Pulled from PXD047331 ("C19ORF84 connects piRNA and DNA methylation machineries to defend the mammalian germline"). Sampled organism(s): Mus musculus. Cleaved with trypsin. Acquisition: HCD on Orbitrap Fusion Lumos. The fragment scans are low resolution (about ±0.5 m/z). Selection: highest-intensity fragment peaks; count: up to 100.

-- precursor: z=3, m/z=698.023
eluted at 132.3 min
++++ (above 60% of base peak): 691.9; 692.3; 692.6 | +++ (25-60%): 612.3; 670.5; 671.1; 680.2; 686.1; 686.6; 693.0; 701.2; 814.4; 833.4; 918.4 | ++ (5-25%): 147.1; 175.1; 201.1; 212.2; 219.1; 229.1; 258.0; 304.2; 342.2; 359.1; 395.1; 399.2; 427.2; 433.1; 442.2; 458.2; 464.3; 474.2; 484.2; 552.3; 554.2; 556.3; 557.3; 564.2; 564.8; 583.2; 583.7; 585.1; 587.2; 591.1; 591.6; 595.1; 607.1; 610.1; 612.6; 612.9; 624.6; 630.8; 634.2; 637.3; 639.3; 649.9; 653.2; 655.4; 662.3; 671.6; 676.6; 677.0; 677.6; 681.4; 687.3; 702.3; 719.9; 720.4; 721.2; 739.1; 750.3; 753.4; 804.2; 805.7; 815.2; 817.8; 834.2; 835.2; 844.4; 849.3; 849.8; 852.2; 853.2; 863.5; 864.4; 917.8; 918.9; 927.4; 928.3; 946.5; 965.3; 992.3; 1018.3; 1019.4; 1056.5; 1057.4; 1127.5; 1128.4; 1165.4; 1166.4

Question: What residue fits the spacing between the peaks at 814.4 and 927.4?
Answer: With a residue mass of 113.1, leucine or isoleucine (L/I) matches the gap of 113.0.

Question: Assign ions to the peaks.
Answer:
- y1, 175.1
- b2, 258.0
- y2, 304.2
- b3, 395.1
- b4-H2O or y7++, 464.3
- y4, 554.2
- b5, 610.1
- y11++, 677.6
- prec-H2O+++, 692.3
- y5, 701.2
- y5 13C, 702.3
- y6, 814.4
- y6 13C, 815.2
- b7, 852.2
- y7, 927.4
- y7 13C, 928.3
- b8, 965.3
- y8, 1056.5
- y8 13C, 1057.4
- y9, 1127.5
- y9 13C, 1128.4
- b10, 1165.4
- b10 13C, 1166.4

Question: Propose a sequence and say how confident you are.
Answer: EQHSQELLAELLM(+15.99)HLER
Confidence: very high
Also possible: none found

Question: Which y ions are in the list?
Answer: y1, y2, y4, y5, y6, y7, y8, y9 and y11.

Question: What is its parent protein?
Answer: FAST kinase domain-containing protein 4 (Tbrg4, Q91YM4), residues 195 to 211.

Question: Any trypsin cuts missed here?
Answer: There are none.

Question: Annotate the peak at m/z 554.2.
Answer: For m/z 554.2, the assignment is y4: the last 4 residues (HLER), charge 1+.